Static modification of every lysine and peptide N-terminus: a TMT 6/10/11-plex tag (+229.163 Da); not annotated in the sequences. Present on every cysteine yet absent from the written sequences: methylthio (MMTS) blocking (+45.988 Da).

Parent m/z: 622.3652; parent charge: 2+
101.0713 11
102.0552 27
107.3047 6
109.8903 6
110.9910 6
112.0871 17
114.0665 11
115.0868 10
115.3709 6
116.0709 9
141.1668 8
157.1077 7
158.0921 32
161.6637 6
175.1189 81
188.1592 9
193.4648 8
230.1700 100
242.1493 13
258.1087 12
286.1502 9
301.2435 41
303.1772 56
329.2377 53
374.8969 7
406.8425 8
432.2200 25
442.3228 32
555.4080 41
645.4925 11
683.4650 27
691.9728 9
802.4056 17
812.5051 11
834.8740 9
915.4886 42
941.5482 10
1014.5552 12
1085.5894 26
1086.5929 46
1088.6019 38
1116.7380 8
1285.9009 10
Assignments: {"imm. Q": 101.07, "imm. E": 102.06, "imm. R-NH3": 112.09, "y1-H2O+": 157.11, "y1-NH3+": 158.09, "y1+": 175.12, "intact tag": 230.17, "internal LQ": 242.15, "internal QE": 258.11, "y3-NH3+": 286.15, "a1+": 301.24, "y3+": 303.18, "b1+": 329.24, "y4+": 432.22, "b2+": 442.32, "b3+": 555.41, "b4+": 683.47, "y7+": 802.41, "b5+": 812.51, "y8+": 915.49, "b6+": 941.55}
Matches:
* VLLQEEGAR, 99%
Calculated mass: 1242.7135 Da | Precursor error: +1.9 ppm | Intensity explained: 71% | Protein's organism: Oryctolagus cuniculus

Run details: The sample was sourced from Oryctolagus cuniculus. Sample conditions: strain: New Zealand White; material: left ventricular myocardium; tmt channels: daunorubicin-treated and saline control, 3 animals each. Peptides were produced with trypsin as the protease. Precursors were fragmented using HCD; instrument: Q Exactive.